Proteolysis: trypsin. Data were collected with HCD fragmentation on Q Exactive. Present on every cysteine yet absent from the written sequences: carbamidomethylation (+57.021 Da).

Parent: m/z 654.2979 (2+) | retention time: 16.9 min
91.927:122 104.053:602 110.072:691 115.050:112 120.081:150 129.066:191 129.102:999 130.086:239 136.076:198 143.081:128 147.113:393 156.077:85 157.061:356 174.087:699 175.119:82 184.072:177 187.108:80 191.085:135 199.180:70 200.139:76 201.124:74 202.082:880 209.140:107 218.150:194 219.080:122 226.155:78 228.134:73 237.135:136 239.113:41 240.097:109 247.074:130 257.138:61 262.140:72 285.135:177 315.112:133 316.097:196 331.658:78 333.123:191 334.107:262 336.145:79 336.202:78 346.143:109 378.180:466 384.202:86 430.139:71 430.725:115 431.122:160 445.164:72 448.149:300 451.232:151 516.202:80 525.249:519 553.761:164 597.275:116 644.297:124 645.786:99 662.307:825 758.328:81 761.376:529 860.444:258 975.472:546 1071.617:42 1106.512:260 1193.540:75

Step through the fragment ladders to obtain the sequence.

Precursor m/z = 654.2979, charge = 2+, neutral mass = 1306.581 Da.

Reading the y ions from the C-terminus, with water plus a proton (19.018) as the start:
y1 147.113: +128.095 = K
y2 218.150: +71.037 = A
y3 378.180: +160.030 = C(+57.02)
y4 525.249: +147.069 = F
y5 662.307: +137.058 = H
y6 761.376: +99.069 = V
y7 860.444: +99.068 = V
y8 975.472: +115.028 = D
y9 1106.512: +131.040 = M
y10 1193.540: +87.028 = S
Between the last y ion and the whole peptide (MH+): 114.05 = N

b ions: N-terminus first, starting mass one proton (1.007):
b2 202.082: +201.075 = a gap (could be N + S, in either order)
b3 333.123: +131.041 = M
b4 448.149: +115.026 = D

So the match is NSMDVVHFCAK, and its mass works out to 1306.580 Da.

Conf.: 0.99
Labelled peaks: immonium M 104.053 | immonium H 110.072 | immonium F 120.081 | y(1)-H2O 129.102 | y(1)-NH3 130.086 | y(1) 147.113 | a(2) 174.087 | b(2)-H2O 184.072 | int(SM-CO) 191.085 | y(2)-H2O 200.139 | y(2)-NH3 201.124 | b(2) 202.082 | int(VH-CO) 209.140 | y(2) 218.150 | int(SM) 219.080 | int(VH) 237.135 | int(MD) 247.074 | int(HF-CO) 257.138 | int(HF) 285.135 | b(3)-H2O 315.112 | b(3)-NH3 316.097 | y(5)^2 331.658 | b(3) 333.123 | int(SMD) 334.107 | int(VVH) 336.202 | int(MDV) 346.143 | y(3) 378.180 | int(VHF) 384.202 | b(4)-H2O 430.139 | y(7)^2 430.725 | b(4)-NH3 431.122 | int(HFC) 445.164 | b(4) 448.149 | int(DVVH) 451.232 | int(HFCA) 516.202 | y(4) 525.249 | y(9)^2 553.761 | y(10)^2 597.275 | p-NH3^2 645.786 | y(5) 662.307 | y(6) 761.376 | y(7) 860.444 | y(8) 975.472 | y(9) 1106.512 | y(10) 1193.540